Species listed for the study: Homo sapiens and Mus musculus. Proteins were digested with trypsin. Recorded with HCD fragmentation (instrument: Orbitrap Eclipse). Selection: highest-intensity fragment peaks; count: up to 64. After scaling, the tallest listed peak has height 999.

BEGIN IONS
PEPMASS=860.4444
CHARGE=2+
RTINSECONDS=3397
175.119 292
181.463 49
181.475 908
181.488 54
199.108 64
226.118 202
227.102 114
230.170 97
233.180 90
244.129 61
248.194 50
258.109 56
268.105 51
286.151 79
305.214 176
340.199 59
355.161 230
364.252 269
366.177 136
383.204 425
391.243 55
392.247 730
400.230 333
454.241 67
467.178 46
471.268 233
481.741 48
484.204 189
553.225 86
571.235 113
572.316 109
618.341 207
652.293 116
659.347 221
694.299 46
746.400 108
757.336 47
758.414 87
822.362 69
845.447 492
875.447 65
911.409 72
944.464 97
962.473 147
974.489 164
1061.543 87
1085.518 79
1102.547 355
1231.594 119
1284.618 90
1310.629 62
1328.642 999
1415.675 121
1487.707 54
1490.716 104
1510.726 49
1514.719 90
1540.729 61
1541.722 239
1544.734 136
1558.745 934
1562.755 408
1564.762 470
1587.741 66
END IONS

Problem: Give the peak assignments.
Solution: y12 at 1328.64, b1 at 392.25, y8 at 845.45, y3-NH3 at 383.20, y10 at 1102.55, y3 at 400.23, y1 at 175.12, a1 at 364.25, y4 at 471.27, int. PEQ at 355.16, y6 at 659.35, b3 at 618.34, int. PQ at 226.12, int. PEQE at 484.20, cleaved tag at 305.21, y9 at 974.49, b6 at 962.47, y11 at 1231.59, int. PE at 227.10, int. PEQES at 571.24, y5 at 572.32, b4 at 746.40, b6-H2O at 944.46, b7 at 1061.54, y7 at 758.41, y10-NH3 at 1085.52, y2-NH3 at 286.15, y4-NH3 at 454.24, b5 at 875.45, int. PE-CO at 199.11, y12-H2O at 1310.63, int. EQ at 258.11

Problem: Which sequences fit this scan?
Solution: (tmtpro)-SPEQESVSTAPQR (confidence 0.99)

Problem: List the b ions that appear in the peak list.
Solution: b1, b3, b4, b5, b6 and b7.